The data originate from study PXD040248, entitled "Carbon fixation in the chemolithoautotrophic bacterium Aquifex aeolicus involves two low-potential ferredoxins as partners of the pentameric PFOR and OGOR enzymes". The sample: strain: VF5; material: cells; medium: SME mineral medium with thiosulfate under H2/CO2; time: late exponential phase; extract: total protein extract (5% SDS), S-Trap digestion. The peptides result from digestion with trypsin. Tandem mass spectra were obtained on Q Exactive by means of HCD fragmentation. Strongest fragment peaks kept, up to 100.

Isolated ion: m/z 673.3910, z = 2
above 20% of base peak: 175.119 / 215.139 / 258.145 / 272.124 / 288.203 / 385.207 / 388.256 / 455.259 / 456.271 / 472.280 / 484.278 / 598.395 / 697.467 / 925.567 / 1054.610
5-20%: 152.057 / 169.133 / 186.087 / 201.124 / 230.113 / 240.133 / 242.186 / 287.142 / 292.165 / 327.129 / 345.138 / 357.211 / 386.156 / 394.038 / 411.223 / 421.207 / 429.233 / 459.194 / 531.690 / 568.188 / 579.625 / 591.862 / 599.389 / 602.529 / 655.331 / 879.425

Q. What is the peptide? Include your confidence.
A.
1. YKEEVVPILQK | 99%

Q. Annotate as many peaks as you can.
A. [(598.40, "y5"), (1054.61, "y9"), (258.15, "y2-NH3"), (925.57, "y8"), (388.26, "y3"), (697.47, "y6"), (292.17, "b2"), (421.21, "b3"), (591.86, "y10^2+")]

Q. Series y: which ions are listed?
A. y3, y5, y6, y8, y9 and y10.

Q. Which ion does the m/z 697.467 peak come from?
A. The m/z 697.467 peak is y6, meaning the last 6 residues (VPILQK), charge 1+.

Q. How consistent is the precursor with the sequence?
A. We calculate m/z 673.3899, so the error is +1.6 ppm.